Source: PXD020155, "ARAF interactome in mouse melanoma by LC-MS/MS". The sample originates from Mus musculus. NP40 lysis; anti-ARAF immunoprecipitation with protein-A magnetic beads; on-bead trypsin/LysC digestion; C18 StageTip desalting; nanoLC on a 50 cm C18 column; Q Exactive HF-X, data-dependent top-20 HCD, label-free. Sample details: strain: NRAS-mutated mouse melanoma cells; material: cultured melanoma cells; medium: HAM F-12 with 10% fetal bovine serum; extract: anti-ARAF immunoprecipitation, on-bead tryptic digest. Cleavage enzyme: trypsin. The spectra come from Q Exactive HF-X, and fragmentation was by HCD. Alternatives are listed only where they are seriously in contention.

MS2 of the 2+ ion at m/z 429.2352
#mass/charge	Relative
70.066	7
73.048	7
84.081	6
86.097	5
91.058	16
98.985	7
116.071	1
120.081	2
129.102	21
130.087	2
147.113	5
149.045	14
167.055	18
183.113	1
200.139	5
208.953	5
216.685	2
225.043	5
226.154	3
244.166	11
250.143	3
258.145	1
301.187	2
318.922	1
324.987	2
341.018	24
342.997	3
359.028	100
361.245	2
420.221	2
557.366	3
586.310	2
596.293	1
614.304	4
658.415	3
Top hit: RSWPSPK [more likely than not, 80%]
Measured neutral mass: 856.456 Da
Explained peaks:
147.113 y1
244.166 y2
614.304 b5
129.102 y1-H2O
130.087 y1-NH3
226.154 y2-H2O
596.293 b5-H2O
586.310 a5
70.066 imm(P)
84.081 imm(K-NH3)
Likely co-fragmented peptide: AKTPVTLK (2+, m/z 429.28): b2 200.139, b3 301.187, y3 361.245, y5 557.366, y6 658.415